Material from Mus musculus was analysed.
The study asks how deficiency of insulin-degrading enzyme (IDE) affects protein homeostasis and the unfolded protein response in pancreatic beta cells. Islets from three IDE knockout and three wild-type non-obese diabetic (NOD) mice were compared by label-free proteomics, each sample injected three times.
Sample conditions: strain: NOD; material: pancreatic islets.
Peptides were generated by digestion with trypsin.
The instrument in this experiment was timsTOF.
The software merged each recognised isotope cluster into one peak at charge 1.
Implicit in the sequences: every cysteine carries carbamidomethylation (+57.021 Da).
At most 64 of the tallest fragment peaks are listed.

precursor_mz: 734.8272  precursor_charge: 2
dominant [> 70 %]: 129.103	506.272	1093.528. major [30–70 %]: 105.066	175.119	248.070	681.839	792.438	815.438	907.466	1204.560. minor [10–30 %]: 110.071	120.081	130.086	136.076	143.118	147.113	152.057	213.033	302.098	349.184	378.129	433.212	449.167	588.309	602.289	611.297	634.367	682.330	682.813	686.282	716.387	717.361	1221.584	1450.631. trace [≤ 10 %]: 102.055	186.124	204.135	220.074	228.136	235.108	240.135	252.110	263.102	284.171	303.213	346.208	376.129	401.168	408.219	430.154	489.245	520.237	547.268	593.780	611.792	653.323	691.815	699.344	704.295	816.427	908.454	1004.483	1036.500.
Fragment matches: 102.055 [E immonium]; 120.081 [F immonium]; 175.119 [y(1)]; 220.074 [a(2)]; 235.108 [int SF]; 248.070 [b(2)]; 302.098 [int GEN[Deamidated]]; 376.129 [b(3)]; 489.245 [y(4)-17]; 506.272 [y(4)]; 547.268 [y(10)^2]; 602.289 [y(11)-18^2]; 611.297 [y(11)^2]; 634.367 [y(5)]; 792.438 [y(7)]; 907.466 [y(8)]; 1036.500 [y(9)]; 1093.528 [y(10)]; 1204.560 [y(11)-17]; 1221.584 [y(11)]
First choice: SCQGEN[Deamidated]GTKPSFR (prob. 99%)
Mods: deamidation on N6; Elemental formula: C59H93N19O23S; Calculated monoisotopic mass: 1467.6412 Da; Protein match: Glucose-6-phosphatase 2 (G6pc2, Q9Z186); Protein positions: 281-293; Precursor neutral mass: 1467.640 Da; Stretches of unproven order: S1-C2, G7-T8, P10-F12